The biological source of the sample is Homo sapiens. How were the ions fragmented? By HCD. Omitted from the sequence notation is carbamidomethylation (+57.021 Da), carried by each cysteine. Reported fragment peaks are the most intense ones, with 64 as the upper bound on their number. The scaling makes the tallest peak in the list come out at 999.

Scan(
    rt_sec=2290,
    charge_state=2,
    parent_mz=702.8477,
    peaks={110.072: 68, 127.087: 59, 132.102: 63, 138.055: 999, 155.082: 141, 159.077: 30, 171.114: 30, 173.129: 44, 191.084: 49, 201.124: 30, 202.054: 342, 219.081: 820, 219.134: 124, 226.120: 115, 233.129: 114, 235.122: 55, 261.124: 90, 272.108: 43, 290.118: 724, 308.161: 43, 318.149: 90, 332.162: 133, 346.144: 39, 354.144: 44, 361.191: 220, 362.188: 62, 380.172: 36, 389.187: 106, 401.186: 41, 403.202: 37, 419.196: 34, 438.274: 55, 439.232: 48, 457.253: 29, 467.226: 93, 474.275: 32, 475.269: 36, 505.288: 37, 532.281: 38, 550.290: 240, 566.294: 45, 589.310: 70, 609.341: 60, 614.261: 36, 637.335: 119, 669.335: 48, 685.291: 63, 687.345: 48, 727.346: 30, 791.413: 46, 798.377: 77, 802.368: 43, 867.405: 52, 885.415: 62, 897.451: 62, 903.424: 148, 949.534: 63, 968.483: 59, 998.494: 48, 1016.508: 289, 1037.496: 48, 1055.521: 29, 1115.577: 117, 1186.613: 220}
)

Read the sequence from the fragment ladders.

At charge 2+, a precursor m/z of 702.8477 gives a neutral mass of 1403.681 Da.

y ions: C-terminus first, starting mass water plus a proton (19.018):
y1 132.102: +113.084 = L/I
y2 219.134: +87.032 = S
y 550.290: +331.156 = an unread stretch
y 687.345: +137.055 = H
y 802.368: +115.023 = D
y 903.424: +101.056 = T
y 1016.508: +113.084 = L/I
y 1115.577: +99.069 = V
y 1186.613: +71.036 = A
Gap from the last y ion to MH+: 218.08 = possibly A + M(+15.99), or M + S

Series: b; read from: N-terminus; start: a proton (1.007):
b2 219.081: +218.074 = possibly A + M(+15.99), or M + S
b3 290.118: +71.037 = A
b4 389.187: +99.069 = V

Sequence with mass gaps: <gap 218.074>AVLTDH<gap 331.156>SL. Leu and Ile weigh the same, so both are written L.

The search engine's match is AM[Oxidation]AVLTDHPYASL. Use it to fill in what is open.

AM[Oxidation] weighs 218.073, for the gap of 218.074.
PYA weighs 331.153, for the gap of 331.156.
Total: 1403.676 Da calculated, 1403.681 Da from the precursor.

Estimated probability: 99%
Assigned peaks: 132.102 = y1 +L, 219.134 = y2 +S, 550.290 = y5 +PYA, 687.345 = y6 +H, 802.368 = y7 +D, 903.424 = y8 +T, 1016.508 = y9 +L, 1115.577 = y10 +V, 1186.613 = y11 +A, 219.081 = b2 +AM[Oxidation], 290.118 = b3 +A, 389.187 = b4 +V, 201.124 = y2-H2O, 532.281 = y5-H2O, 669.335 = y6-H2O, 885.415 = y8-H2O, 998.494 = y9-H2O, 155.082 = b2-CH4SO, 226.120 = b3-CH4SO, 272.108 = b3-H2O, 438.274 = b5-CH4SO, 191.084 = a2, 361.191 = a4, 159.077 = int(AS), 171.114 = int(AV), 233.129 = int(PY-CO), 235.122 = int(HP), 261.124 = int(PY), 318.149 = int(M[Oxidation]AV), 332.162 = int(PYA), 354.144 = int(TDH), 419.196 = int(PYAS), 467.226 = int(LTDH), 110.072 = imm. H